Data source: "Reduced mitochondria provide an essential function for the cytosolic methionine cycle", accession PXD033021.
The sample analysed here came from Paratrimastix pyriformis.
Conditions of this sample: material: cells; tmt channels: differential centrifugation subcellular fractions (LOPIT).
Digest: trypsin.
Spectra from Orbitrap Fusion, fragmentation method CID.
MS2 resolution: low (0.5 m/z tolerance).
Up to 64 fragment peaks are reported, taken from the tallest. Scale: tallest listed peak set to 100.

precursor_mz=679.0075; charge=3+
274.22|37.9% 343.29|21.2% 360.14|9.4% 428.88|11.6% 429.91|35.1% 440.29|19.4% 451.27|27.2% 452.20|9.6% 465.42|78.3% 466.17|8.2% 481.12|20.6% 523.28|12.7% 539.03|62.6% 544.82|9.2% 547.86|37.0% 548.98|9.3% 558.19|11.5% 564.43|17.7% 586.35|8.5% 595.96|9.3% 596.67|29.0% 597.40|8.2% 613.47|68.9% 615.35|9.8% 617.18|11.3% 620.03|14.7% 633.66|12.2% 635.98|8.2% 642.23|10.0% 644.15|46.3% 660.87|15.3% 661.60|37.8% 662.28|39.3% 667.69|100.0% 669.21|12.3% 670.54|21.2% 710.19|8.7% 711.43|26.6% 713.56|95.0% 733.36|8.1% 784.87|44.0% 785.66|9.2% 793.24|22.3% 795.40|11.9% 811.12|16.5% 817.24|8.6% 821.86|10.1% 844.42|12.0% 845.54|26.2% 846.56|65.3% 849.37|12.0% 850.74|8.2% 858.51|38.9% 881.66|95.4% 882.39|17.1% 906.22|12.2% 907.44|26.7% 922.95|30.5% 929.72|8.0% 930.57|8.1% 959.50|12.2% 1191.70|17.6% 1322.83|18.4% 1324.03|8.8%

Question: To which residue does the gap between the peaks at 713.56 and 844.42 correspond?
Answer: Measured gap 130.86 versus residue mass 131.04: a match to methionine (M).

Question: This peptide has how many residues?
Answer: It contains 18 residues.

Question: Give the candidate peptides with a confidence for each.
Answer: (+229.16)-LPDGVFAFDMPAEAAPAS - 0.99

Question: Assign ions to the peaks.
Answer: 274.22 [y(3)], 713.56 [y(8)], 844.42 [y(9)], 959.50 [y(10)], 343.29 [b(1)], 440.29 [b(2)], 711.43 [b(5)], 858.51 [b(6)], 429.91 [b(6)++], 465.42 [b(7)++], 539.03 [b(8)++], 1191.70 [b(9)], 596.67 [b(9)++], 1322.83 [b(10)], 662.28 [b(10)++], 881.66 [b(15)++]